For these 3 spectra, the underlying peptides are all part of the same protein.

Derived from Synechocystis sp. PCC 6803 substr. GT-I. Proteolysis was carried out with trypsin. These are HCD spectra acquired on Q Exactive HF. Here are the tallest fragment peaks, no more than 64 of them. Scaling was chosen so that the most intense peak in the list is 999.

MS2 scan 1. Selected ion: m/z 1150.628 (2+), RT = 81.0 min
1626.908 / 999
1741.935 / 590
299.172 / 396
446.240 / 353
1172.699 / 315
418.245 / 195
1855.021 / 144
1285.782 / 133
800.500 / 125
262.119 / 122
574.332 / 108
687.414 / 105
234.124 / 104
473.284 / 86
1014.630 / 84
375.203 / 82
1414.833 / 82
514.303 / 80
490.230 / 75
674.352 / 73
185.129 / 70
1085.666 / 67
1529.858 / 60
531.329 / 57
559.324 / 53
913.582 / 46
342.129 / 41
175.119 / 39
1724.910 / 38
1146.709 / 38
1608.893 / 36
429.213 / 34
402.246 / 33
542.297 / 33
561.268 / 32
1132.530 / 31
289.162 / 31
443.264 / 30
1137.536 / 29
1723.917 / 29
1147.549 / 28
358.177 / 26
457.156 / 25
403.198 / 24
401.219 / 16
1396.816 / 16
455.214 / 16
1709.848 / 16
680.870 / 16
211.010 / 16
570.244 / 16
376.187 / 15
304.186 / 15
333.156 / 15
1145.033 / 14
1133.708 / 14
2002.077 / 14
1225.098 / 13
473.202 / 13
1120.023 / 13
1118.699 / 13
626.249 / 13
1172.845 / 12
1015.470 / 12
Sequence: ALNFIDPDEISATILLTALNR - high
Peak identities: {"y1": 175.119, "b2": 185.129, "int(NF-CO)": 234.124, "int(NF)": 262.119, "y2": 289.162, "b3": 299.172, "int(PDE)": 342.129, "int(LNF)": 375.203, "int(FID)": 376.187, "y3": 402.246, "a4": 418.245, "b4-NH3": 429.213, "b4": 446.240, "int(PDEI)": 455.214, "int(DPDE)": 457.156, "y4": 473.284, "int(NFID)": 490.230, "a5": 531.329, "b5-NH3": 542.297, "b5": 559.324, "y5": 574.332, "b6": 674.352, "y6": 687.414, "y7": 800.500, "y8": 913.582, "y9": 1014.630, "b9": 1015.470, "y10": 1085.666, "y11": 1172.699, "y12": 1285.782, "y13-H2O": 1396.816, "y13": 1414.833, "y14": 1529.858, "y15-H2O": 1608.893, "y15": 1626.908, "y16-H2O": 1723.917, "y16-NH3": 1724.910, "y16": 1741.935, "y17": 1855.021, "y18": 2002.077}

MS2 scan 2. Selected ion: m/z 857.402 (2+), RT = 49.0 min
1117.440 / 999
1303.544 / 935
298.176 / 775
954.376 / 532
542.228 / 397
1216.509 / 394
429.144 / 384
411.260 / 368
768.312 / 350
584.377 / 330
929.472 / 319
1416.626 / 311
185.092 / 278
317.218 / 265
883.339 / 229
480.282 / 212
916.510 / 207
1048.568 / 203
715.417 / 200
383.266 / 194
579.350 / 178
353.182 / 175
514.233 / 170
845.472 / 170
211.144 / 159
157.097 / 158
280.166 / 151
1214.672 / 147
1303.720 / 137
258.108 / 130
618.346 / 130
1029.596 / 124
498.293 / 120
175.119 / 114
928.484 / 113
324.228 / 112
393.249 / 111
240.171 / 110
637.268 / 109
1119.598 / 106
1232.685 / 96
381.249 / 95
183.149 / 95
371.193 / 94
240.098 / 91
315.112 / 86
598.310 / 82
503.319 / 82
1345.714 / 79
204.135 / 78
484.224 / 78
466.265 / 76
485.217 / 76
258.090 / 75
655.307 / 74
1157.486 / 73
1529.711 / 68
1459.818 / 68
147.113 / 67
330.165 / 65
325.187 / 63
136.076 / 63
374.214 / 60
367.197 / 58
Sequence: SPLLSVYADMSNTC(+57.02)R - high
Peak identities: {"immonium Y": 136.076, "a2": 157.097, "y1": 175.119, "int(PL-CO)": 183.149, "b2": 185.092, "int(PL)": 211.144, "b3-H2O": 280.166, "b3": 298.176, "int(PLL)": 324.228, "a4": 383.266, "b4-H2O": 393.249, "b4": 411.260, "b5-H2O": 480.282, "b5": 498.293, "b6-H2O": 579.350, "y5": 637.268, "y6": 768.312, "y7": 883.339, "b9-H2O": 928.484, "y8": 954.376, "y9": 1117.440, "y10": 1216.509, "y11": 1303.544, "y12": 1416.626, "y13": 1529.711}

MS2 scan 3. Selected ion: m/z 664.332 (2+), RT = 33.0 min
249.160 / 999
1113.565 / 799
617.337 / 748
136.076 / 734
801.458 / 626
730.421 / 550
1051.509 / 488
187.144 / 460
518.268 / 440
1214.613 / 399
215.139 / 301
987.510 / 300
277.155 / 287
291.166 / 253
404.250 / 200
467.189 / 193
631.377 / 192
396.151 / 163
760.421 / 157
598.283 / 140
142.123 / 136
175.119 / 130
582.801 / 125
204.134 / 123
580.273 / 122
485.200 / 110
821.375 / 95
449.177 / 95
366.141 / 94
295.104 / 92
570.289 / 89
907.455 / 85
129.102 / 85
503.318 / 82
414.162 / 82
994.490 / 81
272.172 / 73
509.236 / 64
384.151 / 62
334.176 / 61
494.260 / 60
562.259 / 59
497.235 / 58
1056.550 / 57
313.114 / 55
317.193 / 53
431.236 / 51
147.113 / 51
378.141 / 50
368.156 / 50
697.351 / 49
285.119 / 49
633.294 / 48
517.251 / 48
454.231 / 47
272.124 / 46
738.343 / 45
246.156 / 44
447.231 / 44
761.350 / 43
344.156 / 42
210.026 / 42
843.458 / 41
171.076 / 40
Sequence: YLGSM(+15.99)EGAVLSGK - high
Peak identities: {"y1-H2O": 129.102, "immonium Y": 136.076, "y1": 147.113, "y2": 204.134, "a2": 249.160, "b2": 277.155, "y3": 291.166, "b3": 334.176, "y4": 404.250, "y9++": 454.231, "y5": 503.318, "y11-H2O++": 517.251, "y12++": 582.801, "y7": 631.377, "y8": 760.421, "b8-CH4SO": 761.350, "y9-CH4SO": 843.458, "y9": 907.455, "y11-CH4SO": 987.510, "y10": 994.490, "y11": 1051.509}

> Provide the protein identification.
Phytoene dehydrogenase (pds, P29273).

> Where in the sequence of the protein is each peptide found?
ALNFIDPDEISATILLTALNR (175-195), SPLLSVYADMSNTCR (325-339), YLGSMEGAVLSGK (435-447).

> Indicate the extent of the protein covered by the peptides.
They cover 49 of 472 residues (10%).